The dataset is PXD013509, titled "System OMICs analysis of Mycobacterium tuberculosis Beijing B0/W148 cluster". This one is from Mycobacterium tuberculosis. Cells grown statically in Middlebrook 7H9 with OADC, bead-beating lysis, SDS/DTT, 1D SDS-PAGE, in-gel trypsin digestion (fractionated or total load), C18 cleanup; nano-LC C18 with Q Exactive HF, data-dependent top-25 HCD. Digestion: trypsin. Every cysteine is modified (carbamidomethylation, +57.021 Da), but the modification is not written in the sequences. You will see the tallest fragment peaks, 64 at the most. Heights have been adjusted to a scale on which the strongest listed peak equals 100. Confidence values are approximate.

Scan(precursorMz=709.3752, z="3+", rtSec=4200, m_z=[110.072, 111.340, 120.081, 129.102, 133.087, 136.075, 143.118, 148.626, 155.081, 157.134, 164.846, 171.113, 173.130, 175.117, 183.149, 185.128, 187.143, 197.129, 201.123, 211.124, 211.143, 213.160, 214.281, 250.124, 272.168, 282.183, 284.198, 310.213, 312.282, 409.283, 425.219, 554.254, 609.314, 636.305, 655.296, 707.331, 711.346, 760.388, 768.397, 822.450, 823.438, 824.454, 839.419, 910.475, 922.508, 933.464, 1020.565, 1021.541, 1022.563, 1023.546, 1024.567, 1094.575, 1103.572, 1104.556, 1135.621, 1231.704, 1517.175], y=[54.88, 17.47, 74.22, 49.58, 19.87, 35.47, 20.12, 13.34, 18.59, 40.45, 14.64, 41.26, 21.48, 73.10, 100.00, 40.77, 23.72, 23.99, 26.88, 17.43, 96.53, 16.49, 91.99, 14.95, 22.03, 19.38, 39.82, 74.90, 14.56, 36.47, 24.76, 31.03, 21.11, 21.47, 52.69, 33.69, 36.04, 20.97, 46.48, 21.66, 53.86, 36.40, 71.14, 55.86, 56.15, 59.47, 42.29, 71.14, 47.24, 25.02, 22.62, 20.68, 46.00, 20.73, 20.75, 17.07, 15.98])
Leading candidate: KFDVTINDVALAAITESYR (confidence 0.99)
Mods: none; Mass error: -0.8 ppm; Bonds covered: 10 of 18; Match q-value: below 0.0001; Species: Mycobacterium tuberculosis; Neutral mass: 2125.104 Da
Peak labels:
immonium F	120.08
immonium Y	136.08
y1	175.12
int. VAL	284.20
y3	425.22
y4	554.25
y5	655.30
y6	768.40
y7	839.42
y8	910.48
b8	933.46
y9	1023.55
y10	1094.58
b10	1103.57